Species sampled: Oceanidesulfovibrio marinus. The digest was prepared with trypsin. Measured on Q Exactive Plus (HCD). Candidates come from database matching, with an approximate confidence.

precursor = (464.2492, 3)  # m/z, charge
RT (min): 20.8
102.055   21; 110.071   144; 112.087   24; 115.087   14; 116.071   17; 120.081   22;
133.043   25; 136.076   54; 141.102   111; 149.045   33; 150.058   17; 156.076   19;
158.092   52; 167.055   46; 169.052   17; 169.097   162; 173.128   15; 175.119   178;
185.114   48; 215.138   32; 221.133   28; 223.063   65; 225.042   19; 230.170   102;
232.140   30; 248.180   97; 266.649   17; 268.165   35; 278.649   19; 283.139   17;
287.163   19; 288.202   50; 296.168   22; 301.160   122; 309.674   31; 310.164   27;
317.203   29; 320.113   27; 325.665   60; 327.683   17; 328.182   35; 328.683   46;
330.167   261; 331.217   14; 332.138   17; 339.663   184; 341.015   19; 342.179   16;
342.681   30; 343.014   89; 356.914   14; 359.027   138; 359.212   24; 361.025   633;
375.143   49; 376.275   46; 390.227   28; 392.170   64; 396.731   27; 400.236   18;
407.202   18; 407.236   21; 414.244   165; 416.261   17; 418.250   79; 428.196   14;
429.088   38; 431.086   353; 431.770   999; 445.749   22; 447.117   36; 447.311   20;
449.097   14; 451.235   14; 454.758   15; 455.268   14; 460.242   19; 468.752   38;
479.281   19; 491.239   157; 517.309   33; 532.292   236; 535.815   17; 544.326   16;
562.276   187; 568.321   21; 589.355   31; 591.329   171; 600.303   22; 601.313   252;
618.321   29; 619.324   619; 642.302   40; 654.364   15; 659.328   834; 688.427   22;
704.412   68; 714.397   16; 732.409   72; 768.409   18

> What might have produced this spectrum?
{"(tmt)-STNSLPAVC(cam)GR": "secure, 99%"}

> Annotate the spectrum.
659.328 (y6) | 619.324 (b4) | 330.167 (y6²⁺) | 601.313 (b4-H2O) | 532.292 (b3) | 562.276 (y5) | 175.119 (y1) | 591.329 (a4) | 491.239 (y4) | 230.170 (tag ion) | 418.250 (b2) | 732.409 (b5) | 704.412 (a5) | 392.170 (y3) | 158.092 (y1-NH3) | 375.143 (y3-NH3) | 642.302 (y6-NH3) | 268.165 (PAV internal) | 232.140 (y2) | 317.203 (b1) | 133.043 (imm C(cam)) | 112.087 (imm R-NH3) | 400.236 (b2-H2O) | 714.397 (b5-H2O) | 428.196 (PAVC(cam) internal)

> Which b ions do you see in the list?
b1, b2, b3, b4 and b5.

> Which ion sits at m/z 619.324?
The peak at m/z 619.324 is the ion b4, which here means the first 4 residues (STNS), charge 1+.

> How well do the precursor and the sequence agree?
Taking 464.2485 as the calculated m/z, the error equals +1.5 ppm.